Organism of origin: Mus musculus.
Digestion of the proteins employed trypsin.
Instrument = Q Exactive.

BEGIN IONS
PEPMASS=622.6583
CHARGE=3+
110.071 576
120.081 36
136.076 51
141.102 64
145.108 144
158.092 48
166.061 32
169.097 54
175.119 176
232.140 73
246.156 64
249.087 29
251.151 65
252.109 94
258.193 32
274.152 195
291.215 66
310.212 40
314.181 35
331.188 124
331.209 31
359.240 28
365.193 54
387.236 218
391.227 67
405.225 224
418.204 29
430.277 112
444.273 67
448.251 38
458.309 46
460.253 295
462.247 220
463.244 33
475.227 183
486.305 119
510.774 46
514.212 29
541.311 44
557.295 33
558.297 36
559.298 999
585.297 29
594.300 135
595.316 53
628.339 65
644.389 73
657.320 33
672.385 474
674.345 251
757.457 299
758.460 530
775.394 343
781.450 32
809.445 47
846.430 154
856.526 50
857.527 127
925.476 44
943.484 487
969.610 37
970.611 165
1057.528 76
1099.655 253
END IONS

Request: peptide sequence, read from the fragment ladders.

From precursor m/z 622.6583 and charge 3+, the neutral mass comes to 1864.953 Da.

From a start of water plus a proton (19.018), the y ions read from the C-terminal end:
y1 175.119: +156.101 = R
y2 232.140: +57.021 = G
y3 331.209: +99.069 = V
y4 430.277: +99.068 = V
y6 674.345: +244.068 = a gap that fits D + E (order open)
y7 775.394: +101.049 = T
y8 846.430: +71.036 = A
y9 943.484: +97.054 = P
y10 1057.528: +114.044 = N
From the final y ion to the full peptide (MH+): 808.43 = a gap of unknown composition

The b series goes from the N-terminus, and its starting value is a proton (1.007):
b1 331.188: +330.181 = W with the terminal +144.10
b2 444.273: +113.085 = L/I
b3 559.298: +115.025 = D
b4 672.385: +113.087 = L/I
b5 809.445: +137.060 = H

These singly charged ions give only part of the sequence: (itraq4)-WLDLHNPAT[gap 244.068]VVGR. Any L could be I.

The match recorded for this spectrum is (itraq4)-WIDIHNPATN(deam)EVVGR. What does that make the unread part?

- N(deam)E: calculated 244.070, observed 244.068
Peptide mass: 1864.955 Da (calculated).

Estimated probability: 98%
Peak assignments: 559.298 b3+ | 110.071 imm. H | 943.484 y9+ | 672.385 b4+ | 775.394 y7+ | 674.345 y6+ | 405.225 b5++ | 462.247 b6++ | 175.119 y1+ | 846.430 y8+ | 145.108 intact tag | 331.188 b1+ | 430.277 y4+ | 252.109 int(HN) | 1057.528 y10+ | 644.389 a4+ | 232.140 y2+ | 444.273 b2+ | 251.151 int(IH) | 141.102 int(PA-CO) | 365.193 int(IHN) | 169.097 int(PA) | 158.092 y1-NH3+ | 809.445 b5+ | 510.774 b7++ | 541.311 y5-H2O+ | 925.476 y9-H2O+ | 314.181 y3-NH3+ | 657.320 y6-NH3+ | 463.244 y9-H2O++ | 781.450 a5+ | 331.209 y3+ | 514.212 int(PATN(deam)E)